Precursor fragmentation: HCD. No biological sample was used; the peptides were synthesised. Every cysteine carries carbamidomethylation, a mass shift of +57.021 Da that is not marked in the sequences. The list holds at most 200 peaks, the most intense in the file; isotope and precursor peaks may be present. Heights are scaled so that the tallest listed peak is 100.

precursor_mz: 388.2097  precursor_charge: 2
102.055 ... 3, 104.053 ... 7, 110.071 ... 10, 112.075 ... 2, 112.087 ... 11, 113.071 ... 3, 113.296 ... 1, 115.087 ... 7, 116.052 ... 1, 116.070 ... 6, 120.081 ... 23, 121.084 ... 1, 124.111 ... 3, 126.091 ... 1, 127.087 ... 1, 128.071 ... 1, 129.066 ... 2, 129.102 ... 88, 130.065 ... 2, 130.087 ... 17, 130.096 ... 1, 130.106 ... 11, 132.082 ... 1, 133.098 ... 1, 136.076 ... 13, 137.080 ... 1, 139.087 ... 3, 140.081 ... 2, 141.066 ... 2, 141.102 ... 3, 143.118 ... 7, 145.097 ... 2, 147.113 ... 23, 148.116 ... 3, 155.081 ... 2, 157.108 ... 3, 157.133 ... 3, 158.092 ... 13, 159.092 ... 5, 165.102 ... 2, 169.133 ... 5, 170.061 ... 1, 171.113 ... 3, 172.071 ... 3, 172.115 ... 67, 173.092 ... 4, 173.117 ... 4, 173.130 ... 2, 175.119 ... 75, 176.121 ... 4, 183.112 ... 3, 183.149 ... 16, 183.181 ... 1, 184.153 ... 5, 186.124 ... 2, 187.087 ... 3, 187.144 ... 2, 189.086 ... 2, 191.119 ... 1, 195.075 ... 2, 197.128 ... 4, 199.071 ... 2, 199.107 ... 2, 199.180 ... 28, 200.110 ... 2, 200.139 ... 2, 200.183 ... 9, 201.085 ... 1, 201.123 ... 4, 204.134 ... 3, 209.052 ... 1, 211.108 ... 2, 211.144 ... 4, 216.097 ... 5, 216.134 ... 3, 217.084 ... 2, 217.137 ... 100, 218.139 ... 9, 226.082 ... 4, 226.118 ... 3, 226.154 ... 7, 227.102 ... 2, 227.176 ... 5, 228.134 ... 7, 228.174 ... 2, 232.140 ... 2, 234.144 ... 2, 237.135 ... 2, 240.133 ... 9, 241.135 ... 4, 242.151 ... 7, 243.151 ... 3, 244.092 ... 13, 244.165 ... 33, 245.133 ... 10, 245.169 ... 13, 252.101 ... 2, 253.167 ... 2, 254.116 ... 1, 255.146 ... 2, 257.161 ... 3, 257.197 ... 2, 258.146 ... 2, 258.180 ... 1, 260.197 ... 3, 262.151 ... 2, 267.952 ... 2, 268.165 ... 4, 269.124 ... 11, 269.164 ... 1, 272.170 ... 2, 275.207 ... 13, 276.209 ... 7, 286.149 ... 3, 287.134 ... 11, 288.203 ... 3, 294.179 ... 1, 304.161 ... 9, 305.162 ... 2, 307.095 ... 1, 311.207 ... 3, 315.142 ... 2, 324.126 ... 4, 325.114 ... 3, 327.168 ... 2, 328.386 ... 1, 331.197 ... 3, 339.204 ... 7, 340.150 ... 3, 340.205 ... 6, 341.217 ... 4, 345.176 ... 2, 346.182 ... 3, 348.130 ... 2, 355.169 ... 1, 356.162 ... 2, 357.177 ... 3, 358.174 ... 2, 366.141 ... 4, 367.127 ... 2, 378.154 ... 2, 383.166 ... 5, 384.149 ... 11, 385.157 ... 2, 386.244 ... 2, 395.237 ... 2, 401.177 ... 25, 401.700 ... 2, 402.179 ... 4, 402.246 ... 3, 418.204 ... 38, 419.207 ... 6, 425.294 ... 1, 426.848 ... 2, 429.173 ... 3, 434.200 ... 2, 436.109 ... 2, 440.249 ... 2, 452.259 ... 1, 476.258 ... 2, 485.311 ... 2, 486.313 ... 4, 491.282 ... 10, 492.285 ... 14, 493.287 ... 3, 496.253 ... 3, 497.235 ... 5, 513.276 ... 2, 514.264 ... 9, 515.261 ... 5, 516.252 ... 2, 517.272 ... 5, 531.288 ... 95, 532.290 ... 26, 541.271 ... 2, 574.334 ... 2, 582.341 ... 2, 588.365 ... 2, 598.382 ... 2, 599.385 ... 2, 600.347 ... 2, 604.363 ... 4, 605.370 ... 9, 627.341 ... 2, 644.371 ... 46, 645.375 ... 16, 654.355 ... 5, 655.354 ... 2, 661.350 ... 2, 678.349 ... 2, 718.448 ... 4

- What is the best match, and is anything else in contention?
  - MLINER, near certain

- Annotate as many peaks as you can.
  102.055 → immonium E
104.053 → immonium M
112.087 → immonium R-NH3
157.108 → y1-H2O
158.092 → y1-NH3
175.119 → y1
176.121 → y1 isotope
217.137 → a2
218.139 → a2 isotope
245.133 → b2
286.149 → y2-H2O
287.134 → y2-NH3
304.161 → y2
305.162 → y2 isotope
341.217 → int. LIN
357.177 → int. INE
401.177 → y3-NH3
402.179 → y3-NH3 isotope
418.204 → y3
419.207 → y3 isotope
513.276 → y4-H2O
514.264 → y4-NH3
531.288 → y4
532.290 → y4 isotope
627.341 → y5-NH3
644.371 → y5
645.375 → y5 isotope

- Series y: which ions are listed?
  y1, y2, y3, y4 and y5.